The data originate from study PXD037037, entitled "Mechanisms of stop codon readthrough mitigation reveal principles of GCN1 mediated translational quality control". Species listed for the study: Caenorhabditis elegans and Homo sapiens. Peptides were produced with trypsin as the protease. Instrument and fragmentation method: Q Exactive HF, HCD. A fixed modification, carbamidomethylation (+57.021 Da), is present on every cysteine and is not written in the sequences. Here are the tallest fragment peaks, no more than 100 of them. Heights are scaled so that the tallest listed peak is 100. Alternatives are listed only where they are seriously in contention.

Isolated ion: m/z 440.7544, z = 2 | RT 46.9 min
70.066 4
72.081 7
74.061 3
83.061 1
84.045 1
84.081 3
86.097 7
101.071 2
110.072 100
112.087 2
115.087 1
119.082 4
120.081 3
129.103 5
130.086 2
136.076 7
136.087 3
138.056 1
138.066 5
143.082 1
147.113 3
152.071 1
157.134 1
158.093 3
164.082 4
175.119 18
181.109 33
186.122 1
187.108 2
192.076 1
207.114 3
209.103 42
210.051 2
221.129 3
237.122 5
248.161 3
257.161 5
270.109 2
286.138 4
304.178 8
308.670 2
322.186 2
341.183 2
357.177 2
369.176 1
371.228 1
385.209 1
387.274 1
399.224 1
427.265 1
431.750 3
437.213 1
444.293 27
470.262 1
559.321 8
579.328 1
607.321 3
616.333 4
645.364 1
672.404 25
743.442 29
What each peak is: 72.081 [imm(V)] | 86.097 [imm(L/I)] | 110.072 [imm(H)] | 112.087 [imm(R-NH3)] | 158.093 [y(1)-NH3] | 175.119 [y(1)] | 181.109 [a(2)] | 209.103 [b(2)] | 257.161 [y(2)-NH3] | 286.138 [int. LDG] | 304.178 [b(3)-H2O] | 322.186 [b(3)] | 357.177 [int. ALDG] | 385.209 [int. DGLV] | 387.274 [y(3)] | 399.224 [int. LDGL] | 427.265 [y(4)-NH3] | 431.750 [p-H2O++] | 437.213 [b(4)] | 444.293 [y(4)] | 559.321 [y(5)] | 579.328 [a(6)] | 607.321 [b(6)] | 672.404 [y(6)] | 743.442 [y(7)]
Peptide candidates:
* HALDGLVR: confident
Theoretical neutral mass: 879.4926 Da; Intensity explained: 79%; Species: Caenorhabditis elegans; Observed mass: 879.494 Da